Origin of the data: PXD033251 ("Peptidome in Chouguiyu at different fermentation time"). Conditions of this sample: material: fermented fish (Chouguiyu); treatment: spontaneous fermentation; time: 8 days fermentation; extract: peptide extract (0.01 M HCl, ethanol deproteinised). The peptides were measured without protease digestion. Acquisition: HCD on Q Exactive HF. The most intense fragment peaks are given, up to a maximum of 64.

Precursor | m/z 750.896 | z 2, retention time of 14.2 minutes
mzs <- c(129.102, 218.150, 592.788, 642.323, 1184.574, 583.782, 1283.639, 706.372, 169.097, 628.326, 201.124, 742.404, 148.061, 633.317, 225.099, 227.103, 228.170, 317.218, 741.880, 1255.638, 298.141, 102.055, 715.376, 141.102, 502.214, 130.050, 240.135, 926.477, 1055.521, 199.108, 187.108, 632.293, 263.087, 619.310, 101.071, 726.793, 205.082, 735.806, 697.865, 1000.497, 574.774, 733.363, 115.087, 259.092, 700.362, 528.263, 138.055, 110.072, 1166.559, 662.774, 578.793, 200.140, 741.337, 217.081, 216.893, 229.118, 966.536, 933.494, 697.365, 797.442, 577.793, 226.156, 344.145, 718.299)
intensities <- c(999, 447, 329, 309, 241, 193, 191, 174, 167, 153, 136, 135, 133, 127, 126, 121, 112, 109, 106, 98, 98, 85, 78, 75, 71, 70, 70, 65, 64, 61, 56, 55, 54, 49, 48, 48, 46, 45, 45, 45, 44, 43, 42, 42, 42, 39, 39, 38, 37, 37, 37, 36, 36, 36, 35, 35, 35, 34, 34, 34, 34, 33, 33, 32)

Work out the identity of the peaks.
102.055 -> a1+; 110.072 -> immonium H; 200.140 -> y2-H2O+; 201.124 -> y2-NH3+; 218.150 -> y2+; 228.170 -> int VK; 229.118 -> int VE; 259.092 -> int EE; 317.218 -> y3+; 528.263 -> b8++; 583.782 -> b9-H2O++; 592.788 -> b9++; 633.317 -> b10-H2O++; 642.323 -> b10++; 697.365 -> b11-H2O++; 697.865 -> b11-H2O++ isotope; 706.372 -> b11++; 797.442 -> b6+; 926.477 -> b7+; 1055.521 -> b8+; 1166.559 -> b9-H2O+; 1184.574 -> b9+; 1255.638 -> a10+; 1283.639 -> b10+

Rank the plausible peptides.
#1 EFKRHVEEEVKA: confident

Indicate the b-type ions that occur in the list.
b6, b7, b8, b9, b10 and b11.

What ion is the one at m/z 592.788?
The peak at m/z 592.788 belongs to b9++, i.e. the first 9 residues (EFKRHVEEE), charge 2+.

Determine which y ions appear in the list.
y2 and y3.

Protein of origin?
Fast skeletal muscle myosin heavy chain isoform 2 (G0YU49), residues 1317 to 1328 (shared; other genes: 3).